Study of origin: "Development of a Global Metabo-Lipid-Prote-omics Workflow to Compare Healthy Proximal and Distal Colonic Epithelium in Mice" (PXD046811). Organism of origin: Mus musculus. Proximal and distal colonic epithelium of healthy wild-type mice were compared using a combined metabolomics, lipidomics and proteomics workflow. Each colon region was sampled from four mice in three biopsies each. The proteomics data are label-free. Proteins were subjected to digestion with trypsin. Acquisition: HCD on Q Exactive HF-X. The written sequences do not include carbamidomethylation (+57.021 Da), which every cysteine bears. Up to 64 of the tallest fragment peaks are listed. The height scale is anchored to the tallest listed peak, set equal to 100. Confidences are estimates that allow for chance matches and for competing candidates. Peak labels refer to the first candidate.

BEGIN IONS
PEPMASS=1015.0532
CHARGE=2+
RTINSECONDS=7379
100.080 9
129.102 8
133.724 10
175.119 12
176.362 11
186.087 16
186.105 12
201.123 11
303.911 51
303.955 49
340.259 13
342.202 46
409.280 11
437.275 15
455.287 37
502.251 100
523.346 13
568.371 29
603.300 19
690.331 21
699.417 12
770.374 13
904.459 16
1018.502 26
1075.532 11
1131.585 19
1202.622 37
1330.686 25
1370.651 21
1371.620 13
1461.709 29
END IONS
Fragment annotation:
m/z 502.251: y4
m/z 603.300: y5 +T
m/z 690.331: y6 +S
m/z 904.459: y8 +TL
m/z 1018.502: y9 +N
m/z 1131.585: y10 +L
m/z 1202.622: y11 +A
m/z 1330.686: y12 +Q
m/z 1461.709: y13 +M
m/z 342.202: b3 +EVL
m/z 455.287: b4 +L
m/z 568.371: b5 +L
m/z 699.417: b6 +M
m/z 129.102: y1-H2O
m/z 437.275: b4-H2O
m/z 201.123: a2
m/z 340.259: LLL internal
Top candidate: EVLLLMQALNTLSTPEEK, 99%
Mass error: +5.2 ppm
Explained intensity: 65%
Protein: Gamma-taxilin (Txlng, Q8BHN1)
Location: 138-155
Observed mass: 2028.092 Da